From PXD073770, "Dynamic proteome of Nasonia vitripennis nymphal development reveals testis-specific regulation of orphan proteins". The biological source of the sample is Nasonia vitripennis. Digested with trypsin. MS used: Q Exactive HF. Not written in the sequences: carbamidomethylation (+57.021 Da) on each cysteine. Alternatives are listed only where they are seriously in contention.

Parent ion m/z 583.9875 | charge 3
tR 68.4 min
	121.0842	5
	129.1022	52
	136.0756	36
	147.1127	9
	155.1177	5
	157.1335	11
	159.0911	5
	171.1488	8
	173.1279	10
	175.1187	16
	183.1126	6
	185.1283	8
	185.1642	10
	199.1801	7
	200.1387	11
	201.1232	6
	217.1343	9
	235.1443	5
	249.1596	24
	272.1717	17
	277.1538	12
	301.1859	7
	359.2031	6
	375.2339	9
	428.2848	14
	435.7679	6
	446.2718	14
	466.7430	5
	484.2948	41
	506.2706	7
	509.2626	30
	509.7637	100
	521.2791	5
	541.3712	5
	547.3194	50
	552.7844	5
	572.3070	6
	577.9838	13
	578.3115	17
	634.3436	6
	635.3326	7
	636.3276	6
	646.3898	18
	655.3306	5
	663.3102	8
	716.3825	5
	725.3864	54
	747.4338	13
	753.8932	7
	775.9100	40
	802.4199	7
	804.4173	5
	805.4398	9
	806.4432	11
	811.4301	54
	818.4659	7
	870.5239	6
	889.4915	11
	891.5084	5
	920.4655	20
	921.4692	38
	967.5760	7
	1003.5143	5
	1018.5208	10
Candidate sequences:
- KATPQEIAAATVTALSR + a sodium ion in place of a proton (+21.982 Da) (site open)	90%
Organism: Nasonia vitripennis
Assigned peaks: 175.1187 y1, 183.1126 b2-NH3, 200.1387 b2, 301.1859 b3, 375.2339 y3, 446.2718 y4, 466.7430 b9++, 547.3194 y5, 552.7844 b11++, 577.9838 precursor-H2O+++, 578.3115 precursor-NH3+++, 646.3898 y6, 716.3825 y14-H2O++, 725.3864 y14++, 747.4338 y7, 775.9100 y15++, 802.4199 y16-H2O++, 811.4301 y16++, 818.4659 y8, 1003.5143 b10